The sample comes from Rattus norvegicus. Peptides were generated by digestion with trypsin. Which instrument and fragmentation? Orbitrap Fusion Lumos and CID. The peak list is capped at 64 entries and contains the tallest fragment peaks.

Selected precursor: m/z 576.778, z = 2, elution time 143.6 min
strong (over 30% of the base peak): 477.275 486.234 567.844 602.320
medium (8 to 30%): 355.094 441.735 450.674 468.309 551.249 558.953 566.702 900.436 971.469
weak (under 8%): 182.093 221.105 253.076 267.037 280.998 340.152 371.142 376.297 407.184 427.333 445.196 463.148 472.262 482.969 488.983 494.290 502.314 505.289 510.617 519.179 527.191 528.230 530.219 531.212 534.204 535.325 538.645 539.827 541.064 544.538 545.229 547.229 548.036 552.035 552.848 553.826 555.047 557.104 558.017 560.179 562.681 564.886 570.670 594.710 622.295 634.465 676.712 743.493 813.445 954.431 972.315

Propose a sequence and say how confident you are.
(tmt)-EGWPNSAY (very high)

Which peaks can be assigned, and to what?
602.32 is b3 | 551.25 is y5 | 971.47 is b7 | 900.44 is b6 | 534.20 is y5-NH3 | 340.15 is y3 | 954.43 is b7-NH3

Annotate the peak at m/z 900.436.
Identity of m/z 900.436: b6 - the first 6 residues (EGWPNS), charge 1+.

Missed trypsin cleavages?
The peptide contains none.

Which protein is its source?
Carbonyl reductase [NADPH] 1 (Cbr1, P47727), residues 187 to 194; number of other genes with the same peptide: 4.